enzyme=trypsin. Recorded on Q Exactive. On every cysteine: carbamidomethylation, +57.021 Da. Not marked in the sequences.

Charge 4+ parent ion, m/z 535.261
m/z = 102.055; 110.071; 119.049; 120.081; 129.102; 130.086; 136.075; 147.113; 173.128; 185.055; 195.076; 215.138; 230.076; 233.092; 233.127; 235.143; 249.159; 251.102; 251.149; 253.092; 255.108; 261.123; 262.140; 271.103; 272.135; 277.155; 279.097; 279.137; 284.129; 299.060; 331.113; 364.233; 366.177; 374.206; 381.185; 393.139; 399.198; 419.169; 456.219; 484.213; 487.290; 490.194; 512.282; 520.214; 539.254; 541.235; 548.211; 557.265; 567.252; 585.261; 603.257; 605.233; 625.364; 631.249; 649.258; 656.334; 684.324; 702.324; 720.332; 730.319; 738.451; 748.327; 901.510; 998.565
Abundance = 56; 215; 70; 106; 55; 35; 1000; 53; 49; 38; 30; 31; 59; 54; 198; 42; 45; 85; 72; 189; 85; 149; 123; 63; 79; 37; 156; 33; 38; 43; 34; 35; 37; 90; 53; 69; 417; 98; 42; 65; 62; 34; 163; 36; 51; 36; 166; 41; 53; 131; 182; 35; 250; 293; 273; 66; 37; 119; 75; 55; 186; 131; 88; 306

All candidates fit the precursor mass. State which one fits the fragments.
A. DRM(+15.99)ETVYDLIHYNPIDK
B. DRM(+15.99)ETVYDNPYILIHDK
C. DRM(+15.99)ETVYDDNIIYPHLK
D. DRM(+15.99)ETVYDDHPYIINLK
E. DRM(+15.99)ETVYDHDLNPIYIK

DRM(+15.99)ETVYDNPYILIHDK, labeled B. The matched b and y ions number 7 for A, 13 for B, 6 for C, 6 for D and 6 for E.

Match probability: 0.99
Ion assignments:
  147.113 y1 +K
  262.140 y2 +D
  399.198 y3 +H
  512.282 y4 +I
  625.364 y5 +L
  738.451 y6 +I
  901.510 y7 +Y
  998.565 y8 +P
  272.135 b2 +DR
  419.169 b3 +M(+15.99)
  548.211 b4 +E
  649.258 b5 +T
  748.327 b6 +V
  129.102 y1-H2O
  130.086 y1-NH3
  381.185 y3-H2O
  255.108 b2-NH3
  484.213 b4-CH4SO
  585.261 b5-CH4SO
  631.249 b5-H2O
  730.319 b6-H2O
  520.214 a4
  720.332 a6
  230.076 int DN
  233.127 int PY-CO
  249.159 int YI-CO
  251.102 int YD-CO
  251.149 int IH
  253.092 int HD
  261.123 int PY
  277.155 int YI
  279.097 int YD
  364.233 int LIH
  366.177 int IHD
  374.206 int PYI
  393.139 int YDN
  487.290 int PYIL
  490.194 int YDNP
  102.055 Imm-E
  110.071 Imm-H
  136.075 Imm-Y